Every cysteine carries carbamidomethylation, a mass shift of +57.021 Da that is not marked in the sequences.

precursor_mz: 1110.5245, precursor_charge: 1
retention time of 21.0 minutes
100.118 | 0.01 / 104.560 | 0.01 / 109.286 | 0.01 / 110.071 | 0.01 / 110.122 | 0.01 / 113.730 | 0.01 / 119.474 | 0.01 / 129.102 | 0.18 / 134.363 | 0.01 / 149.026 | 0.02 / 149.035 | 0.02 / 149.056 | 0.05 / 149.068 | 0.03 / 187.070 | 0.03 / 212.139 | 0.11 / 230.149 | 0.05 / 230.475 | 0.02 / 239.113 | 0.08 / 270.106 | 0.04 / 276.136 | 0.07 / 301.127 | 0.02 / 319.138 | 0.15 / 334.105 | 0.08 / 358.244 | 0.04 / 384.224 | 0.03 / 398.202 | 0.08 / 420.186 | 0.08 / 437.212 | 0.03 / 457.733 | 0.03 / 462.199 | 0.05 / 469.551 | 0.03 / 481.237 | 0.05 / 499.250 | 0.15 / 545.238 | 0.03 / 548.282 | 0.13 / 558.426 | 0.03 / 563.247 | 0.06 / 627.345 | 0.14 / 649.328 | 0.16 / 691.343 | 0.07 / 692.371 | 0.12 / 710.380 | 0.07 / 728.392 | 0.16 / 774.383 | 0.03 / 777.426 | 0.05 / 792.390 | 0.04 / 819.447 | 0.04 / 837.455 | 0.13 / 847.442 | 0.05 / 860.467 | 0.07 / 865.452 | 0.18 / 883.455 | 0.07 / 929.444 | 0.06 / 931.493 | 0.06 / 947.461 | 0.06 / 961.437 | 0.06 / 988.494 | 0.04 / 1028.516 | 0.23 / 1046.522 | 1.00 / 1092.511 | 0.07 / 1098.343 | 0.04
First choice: DAM[Oxidation]KTKTHY
Posterior probability: 0.99
Modifications: oxidation on M3
Share of listed intensity explained: 61%
Backbone bonds with an ion: 7 of 8
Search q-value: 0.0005
Observed mass: 1109.517 Da
Order not fixed by the main ion series: D1-A2
Assignments:
immonium H	110.071
b2	187.070
b3-CH4SO	270.106
y2-H2O	301.127
y2	319.138
b3	334.105
internal KTK	358.244
b4-CH4SO	398.202
y3	420.186
b4	462.199
b5-CH4SO	499.250
b5-H2O	545.238
y4	548.282
b5	563.247
b6-CH4SO	627.345
y5	649.328
b6	691.343
b7-CH4SO	728.392
b7-H2O	774.383
y6	777.426
b7	792.390
b8-CH4SO	865.452
b8	929.444
y8-CH4SO	931.493
precursor-CH4SO	1046.522
precursor-H2O	1092.511

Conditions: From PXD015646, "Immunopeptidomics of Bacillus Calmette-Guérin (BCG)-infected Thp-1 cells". The sample: organism: Homo sapiens infected with Mycobacterium bovis BCG; strain: THP-1; material: macrophage-like cells (PMA-differentiated); treatment: infection with BCG-GFP; extract: HLA class I-bound peptides (W6/32 immunoprecipitation); fraction: pooled even HPLC fractions. Sample preparation did not include digestion with a protease. Source instrument: Orbitrap Fusion Lumos.